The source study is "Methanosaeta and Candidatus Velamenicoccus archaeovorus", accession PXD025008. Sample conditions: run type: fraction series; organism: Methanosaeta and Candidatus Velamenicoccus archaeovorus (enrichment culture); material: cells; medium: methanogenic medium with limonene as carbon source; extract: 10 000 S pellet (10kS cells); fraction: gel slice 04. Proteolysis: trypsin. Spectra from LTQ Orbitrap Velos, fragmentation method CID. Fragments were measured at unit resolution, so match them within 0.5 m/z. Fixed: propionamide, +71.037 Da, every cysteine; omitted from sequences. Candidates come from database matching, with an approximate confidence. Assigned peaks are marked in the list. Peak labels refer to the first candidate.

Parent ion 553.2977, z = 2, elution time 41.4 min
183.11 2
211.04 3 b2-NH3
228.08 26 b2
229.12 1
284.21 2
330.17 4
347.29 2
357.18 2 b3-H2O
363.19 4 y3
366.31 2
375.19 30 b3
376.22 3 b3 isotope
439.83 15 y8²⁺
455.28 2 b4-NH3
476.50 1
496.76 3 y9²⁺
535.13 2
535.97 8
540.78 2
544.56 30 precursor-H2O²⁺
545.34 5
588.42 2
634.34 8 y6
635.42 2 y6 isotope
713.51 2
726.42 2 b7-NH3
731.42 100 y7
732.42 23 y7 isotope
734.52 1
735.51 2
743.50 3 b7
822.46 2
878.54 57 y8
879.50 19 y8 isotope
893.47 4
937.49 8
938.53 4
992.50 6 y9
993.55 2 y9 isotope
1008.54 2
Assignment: INFPGTLSEK
Confidence: very high, 99%
Other possibilities: none in contention
PTMs: none | Molecular formula: C50H80N12O16 | Share of listed intensity explained: 86% | Bonds covered: 5 of 9 | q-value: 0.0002 | Measured neutral mass: 1104.581 Da | Residues whose order the peaks leave open: G5-L7, S8-K10